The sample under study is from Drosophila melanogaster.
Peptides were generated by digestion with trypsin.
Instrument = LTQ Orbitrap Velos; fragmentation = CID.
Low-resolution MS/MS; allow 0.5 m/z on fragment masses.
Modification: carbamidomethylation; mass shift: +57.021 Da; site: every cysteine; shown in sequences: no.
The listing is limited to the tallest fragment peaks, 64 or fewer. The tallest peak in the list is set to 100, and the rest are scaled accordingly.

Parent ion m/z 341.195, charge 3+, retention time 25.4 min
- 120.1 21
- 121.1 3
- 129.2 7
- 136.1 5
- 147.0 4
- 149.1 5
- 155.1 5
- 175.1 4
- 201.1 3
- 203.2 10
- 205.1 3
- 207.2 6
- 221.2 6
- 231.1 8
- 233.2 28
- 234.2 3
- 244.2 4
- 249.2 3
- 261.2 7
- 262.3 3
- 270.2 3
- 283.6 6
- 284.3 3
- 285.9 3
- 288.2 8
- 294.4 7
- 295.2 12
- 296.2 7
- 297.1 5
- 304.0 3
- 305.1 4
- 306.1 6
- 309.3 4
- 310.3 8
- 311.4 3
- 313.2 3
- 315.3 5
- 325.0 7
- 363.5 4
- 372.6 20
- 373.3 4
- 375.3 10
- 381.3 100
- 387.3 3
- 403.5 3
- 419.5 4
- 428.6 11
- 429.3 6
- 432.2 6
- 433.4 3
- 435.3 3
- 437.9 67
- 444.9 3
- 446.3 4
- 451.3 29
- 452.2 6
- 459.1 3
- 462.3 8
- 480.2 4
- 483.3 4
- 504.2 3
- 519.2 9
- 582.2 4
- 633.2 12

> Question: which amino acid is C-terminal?
The residue is arginine (R).

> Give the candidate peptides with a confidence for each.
{"FIKEESLR": 0.99}

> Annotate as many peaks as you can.
175.1 = y1 +R | 288.2 = y2 +L | 375.3 = y3 +S | 504.2 = y4 +E | 633.2 = y5 +E | 381.3 = y6++ +K | 437.9 = y7++ +I | 261.2 = b2 +FI | 233.2 = a2 | 120.1 = imm(F)

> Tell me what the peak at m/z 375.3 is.
m/z 375.3 is due to y3, that is, the last 3 residues (SLR), charge 1+.

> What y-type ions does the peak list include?
y1, y2, y3, y4, y5, y6 and y7.

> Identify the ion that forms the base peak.
The signal at m/z 381.3 is annotated y6++: the last 6 residues (KEESLR), charge 2+.

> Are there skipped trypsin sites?
After K3; 1 in total.